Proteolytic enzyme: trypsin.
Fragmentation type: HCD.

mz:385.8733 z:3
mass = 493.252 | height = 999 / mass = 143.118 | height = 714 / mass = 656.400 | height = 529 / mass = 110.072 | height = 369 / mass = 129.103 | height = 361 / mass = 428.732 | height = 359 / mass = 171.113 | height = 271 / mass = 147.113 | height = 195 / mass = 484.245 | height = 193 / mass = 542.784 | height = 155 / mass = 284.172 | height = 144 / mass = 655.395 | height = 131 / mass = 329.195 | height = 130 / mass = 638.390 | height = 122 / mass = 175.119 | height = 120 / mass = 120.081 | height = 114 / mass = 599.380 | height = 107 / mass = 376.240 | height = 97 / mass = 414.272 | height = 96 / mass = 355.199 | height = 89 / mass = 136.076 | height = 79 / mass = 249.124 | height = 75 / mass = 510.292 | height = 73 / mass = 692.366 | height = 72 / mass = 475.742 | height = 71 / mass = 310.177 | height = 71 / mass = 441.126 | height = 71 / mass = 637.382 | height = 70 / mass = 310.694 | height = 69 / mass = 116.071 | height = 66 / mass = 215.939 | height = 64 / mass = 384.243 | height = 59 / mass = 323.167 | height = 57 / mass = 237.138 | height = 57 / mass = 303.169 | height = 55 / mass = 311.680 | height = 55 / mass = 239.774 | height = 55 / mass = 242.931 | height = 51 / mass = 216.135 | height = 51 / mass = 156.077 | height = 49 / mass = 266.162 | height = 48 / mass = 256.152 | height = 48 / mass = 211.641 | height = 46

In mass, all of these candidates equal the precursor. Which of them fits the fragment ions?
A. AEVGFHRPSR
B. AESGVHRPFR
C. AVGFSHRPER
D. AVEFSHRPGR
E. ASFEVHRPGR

The peptide is AVEFSHRPGR (D). Matching b and y ions: 3 for A, 2 for B, 4 for C, 8 for D and 4 for E.

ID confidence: 99%
Peak annotations: {"y1": 175.119, "y3": 329.195, "y5++": 311.680, "y6++": 355.199, "y7++": 428.732, "y8++": 493.252, "y9++": 542.784, "b2": 171.113, "y5-NH3++": 303.169, "y6-NH3": 692.366, "y8-H2O++": 484.245, "a2": 143.118, "immonium H": 110.072, "immonium F": 120.081}